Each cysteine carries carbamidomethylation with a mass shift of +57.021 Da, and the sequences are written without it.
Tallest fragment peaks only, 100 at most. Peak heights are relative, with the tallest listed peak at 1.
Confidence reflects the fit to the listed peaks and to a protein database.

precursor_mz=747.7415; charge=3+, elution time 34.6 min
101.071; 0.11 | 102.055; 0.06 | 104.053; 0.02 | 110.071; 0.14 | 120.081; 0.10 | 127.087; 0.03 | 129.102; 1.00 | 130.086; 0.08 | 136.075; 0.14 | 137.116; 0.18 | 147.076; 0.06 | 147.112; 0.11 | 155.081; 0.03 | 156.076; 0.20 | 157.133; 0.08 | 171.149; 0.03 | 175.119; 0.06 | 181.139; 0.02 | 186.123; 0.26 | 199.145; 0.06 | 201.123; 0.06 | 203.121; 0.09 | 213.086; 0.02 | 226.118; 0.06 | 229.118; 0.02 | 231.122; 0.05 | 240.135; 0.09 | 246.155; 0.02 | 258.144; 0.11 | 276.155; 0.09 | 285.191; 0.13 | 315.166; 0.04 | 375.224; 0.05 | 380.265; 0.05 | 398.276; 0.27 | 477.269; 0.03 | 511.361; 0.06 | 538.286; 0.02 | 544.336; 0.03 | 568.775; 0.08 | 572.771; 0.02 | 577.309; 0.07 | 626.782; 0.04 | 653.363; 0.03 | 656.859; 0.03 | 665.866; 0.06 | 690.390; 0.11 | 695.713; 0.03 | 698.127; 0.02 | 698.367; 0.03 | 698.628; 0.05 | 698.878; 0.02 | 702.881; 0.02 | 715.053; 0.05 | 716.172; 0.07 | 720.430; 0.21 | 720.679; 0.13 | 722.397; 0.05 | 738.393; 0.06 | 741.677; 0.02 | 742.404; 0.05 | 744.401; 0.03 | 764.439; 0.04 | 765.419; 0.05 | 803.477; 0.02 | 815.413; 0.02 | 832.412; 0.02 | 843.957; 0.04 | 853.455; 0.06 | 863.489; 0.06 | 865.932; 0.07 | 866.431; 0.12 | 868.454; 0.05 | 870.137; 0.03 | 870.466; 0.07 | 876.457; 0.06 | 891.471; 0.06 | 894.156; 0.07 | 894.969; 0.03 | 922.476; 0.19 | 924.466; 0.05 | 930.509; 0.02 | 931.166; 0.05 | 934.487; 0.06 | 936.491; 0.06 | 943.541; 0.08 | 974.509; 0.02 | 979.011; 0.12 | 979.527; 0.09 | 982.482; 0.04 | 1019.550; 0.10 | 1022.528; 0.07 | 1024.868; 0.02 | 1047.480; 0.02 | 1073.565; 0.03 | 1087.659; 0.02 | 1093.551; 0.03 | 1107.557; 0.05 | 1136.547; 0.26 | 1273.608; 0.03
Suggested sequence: VGKIITVEKHPDADSLYVEK [confident]
Modified residues: none | Elemental formula: C101H165N25O32 | Monoisotopic mass: 2240.2052 Da | Error: -1.1 ppm | Matched intensity: 49% | Cleavages seen: 13 of 19 | Species: Homo sapiens | Residues the ladder does not order: V1-G2, V7-K9, P11-D12, A13-D14, S15-L16
Labelled peaks:
102.055	imm(E)
110.071	imm(H)
129.102	a2
130.086	y1-NH3
136.075	imm(Y)
147.112	y1
186.123	GK internal
201.123	TV internal
213.086	PD internal
229.118	VE internal
258.144	y2-H2O
276.155	y2
285.191	b3
375.224	y3
380.265	b4-H2O
398.276	b4
511.361	b5
538.286	y4
544.336	b10-H2O++
568.775	y10++
695.713	y18+++
738.393	y6
815.413	y14++
843.957	b16-NH3++
865.932	y15++
866.431	y15++ 13C
922.476	y16++
924.466	y8
979.011	y17++
1087.659	b10-H2O
1136.547	y10
1273.608	y11

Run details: The sample was taken from Homo sapiens. The study combines limited proteolysis with SILAC to find proteins whose conformation differs between the non-tumorigenic breast epithelial cell line MCF-10A and the breast cancer cell line MCF-7. Lysates from the two labelled cell lines were mixed and digested either with proteinase K then trypsin, or with trypsin alone. MCF-7 versus MCF-7 mixes served as a null control. Digest: trypsin. MS/MS fragmentation: HCD.